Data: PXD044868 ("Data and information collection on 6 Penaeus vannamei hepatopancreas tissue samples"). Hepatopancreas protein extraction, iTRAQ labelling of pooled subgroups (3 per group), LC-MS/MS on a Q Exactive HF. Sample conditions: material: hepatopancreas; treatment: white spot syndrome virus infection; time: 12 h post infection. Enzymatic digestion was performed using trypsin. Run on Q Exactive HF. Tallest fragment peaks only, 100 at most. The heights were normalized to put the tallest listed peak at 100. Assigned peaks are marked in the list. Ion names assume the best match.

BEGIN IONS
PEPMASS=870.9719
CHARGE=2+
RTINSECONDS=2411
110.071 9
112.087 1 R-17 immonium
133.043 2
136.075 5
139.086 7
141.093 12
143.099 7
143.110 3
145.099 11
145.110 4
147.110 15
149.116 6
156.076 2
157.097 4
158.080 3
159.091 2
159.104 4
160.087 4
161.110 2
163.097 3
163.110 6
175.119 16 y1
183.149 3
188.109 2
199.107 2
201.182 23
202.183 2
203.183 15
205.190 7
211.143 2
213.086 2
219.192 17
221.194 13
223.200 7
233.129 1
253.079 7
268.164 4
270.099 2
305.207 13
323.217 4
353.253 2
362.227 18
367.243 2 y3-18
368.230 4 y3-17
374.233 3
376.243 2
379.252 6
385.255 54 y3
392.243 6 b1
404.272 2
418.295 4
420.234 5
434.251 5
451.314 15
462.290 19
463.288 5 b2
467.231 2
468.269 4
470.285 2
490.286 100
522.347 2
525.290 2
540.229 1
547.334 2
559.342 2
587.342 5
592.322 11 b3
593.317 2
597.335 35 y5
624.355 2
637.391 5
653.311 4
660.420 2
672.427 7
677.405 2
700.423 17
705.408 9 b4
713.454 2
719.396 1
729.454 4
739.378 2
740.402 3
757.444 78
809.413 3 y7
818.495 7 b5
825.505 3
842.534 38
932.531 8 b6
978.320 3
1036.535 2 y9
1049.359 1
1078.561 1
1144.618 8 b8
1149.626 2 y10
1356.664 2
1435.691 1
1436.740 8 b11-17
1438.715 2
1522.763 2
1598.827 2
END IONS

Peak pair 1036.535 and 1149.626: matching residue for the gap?
The distance between the peaks is 113.091, which fits the residue mass of leucine or isoleucine (L/I), 113.084.

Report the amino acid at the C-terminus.
That is arginine (R).

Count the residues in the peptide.
Length: 13 residues.

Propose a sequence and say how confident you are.
1. [+304.2054]-SAELLNPDPDPIR (very strong)

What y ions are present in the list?
y1, y3, y5, y7, y9 and y10.

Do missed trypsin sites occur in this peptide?
None.